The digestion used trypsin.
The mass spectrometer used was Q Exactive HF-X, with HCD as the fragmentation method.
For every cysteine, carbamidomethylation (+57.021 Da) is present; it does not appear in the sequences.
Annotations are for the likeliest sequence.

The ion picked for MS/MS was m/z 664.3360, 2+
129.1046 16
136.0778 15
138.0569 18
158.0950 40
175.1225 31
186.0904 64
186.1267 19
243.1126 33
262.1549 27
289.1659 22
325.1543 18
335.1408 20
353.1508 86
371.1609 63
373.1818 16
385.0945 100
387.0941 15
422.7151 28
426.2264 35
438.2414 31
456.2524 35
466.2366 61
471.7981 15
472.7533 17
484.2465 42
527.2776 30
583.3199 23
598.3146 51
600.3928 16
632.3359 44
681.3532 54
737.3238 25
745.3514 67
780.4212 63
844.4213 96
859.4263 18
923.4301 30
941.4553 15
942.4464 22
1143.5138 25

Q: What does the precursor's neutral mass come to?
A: Multiplying (m/z − 1.00728) by 2 gives a neutral mass of 1326.657 Da.

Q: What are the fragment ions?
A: 158.0950 y1-17; 175.1225 y1; 289.1659 y2; 353.1508 b4-18; 371.1609 b4; 373.1818 y6^2; 422.7151 y7^2; 426.2264 y3; 456.2524 a5; 466.2366 b5-18; 484.2465 b5; 527.2776 y4; 583.3199 b6; 598.3146 y5; 632.3359 prec-64^2; 681.3532 y6-64; 745.3514 y6; 780.4212 y7-64; 844.4213 y7

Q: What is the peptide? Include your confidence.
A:
* (-17.03)-QGTTIVM(+15.99)ATHNR, probability 0.99
Probable co-eluting peptide: NAGYSVDGAM(+15.99)AEK [z=2] - 186.0904 b2; 243.1126 b3; 737.3238 y7; 923.4301 y9; 1143.5138 y11